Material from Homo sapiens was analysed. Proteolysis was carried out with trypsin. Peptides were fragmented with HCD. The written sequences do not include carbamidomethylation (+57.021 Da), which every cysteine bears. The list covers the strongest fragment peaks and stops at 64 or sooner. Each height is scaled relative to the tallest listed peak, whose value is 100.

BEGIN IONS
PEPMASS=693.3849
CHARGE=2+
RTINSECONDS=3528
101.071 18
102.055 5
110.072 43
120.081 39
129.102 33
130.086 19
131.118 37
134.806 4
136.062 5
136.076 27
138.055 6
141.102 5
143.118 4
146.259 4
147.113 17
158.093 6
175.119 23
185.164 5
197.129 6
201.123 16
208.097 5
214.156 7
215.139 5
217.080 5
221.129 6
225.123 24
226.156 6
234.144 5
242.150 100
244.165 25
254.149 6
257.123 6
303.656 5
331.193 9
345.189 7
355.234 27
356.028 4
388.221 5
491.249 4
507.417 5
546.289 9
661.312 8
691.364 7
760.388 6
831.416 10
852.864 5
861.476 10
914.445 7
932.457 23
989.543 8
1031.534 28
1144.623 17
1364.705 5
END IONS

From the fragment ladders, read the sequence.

The precursor ion (m/z 693.3849, charge 2+) has a neutral mass of 1384.755 Da.

y series read C-terminus first; origin at water plus a proton (19.018):
y1 147.113: +128.095 = K
y2 244.165: +97.052 = P
y3 331.193: +87.028 = S
y4 388.221: +57.028 = G
y6 546.289: +158.068 = tentatively A + S, or G + T, order unknown
y7 661.312: +115.023 = D
y8 760.388: +99.076 = V
y9 831.416: +71.028 = A
y10 932.457: +101.041 = T
y11 1031.534: +99.077 = V
y12 1144.623: +113.089 = L/I
Gap between the last y ion and the whole peptide (MH+): 241.14 = tentatively L/I + Q, order unknown

b ladder (N-terminus first), start = proton (1.007):
b2 242.150: +241.143 = tentatively L/I + Q, order unknown
b3 355.234: +113.084 = L/I

Partial sequence: [241.143]LVTAVD[158.068]GSPK. Read L as L or I.

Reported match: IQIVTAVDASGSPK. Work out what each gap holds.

IQ accounts for the 241.143 gap (calc. 241.143).
AS accounts for the 158.068 gap (calc. 158.069).
Its calculated mass is 1384.756 Da, and the precursor gives 1384.755.

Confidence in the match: 0.99
Interpreted peaks:
- 147.113: y1
- 244.165: y2
- 331.193: y3
- 388.221: y4
- 546.289: y6
- 661.312: y7
- 760.388: y8
- 831.416: y9
- 932.457: y10
- 1031.534: y11
- 1144.623: y12
- 242.150: b2
- 355.234: b3
- 129.102: y1-H2O
- 130.086: y1-NH3
- 226.156: y2-H2O
- 914.445: y10-H2O
- 225.123: b2-NH3
- 214.156: a2
- 201.123: internal VT
- 101.071: imm. Q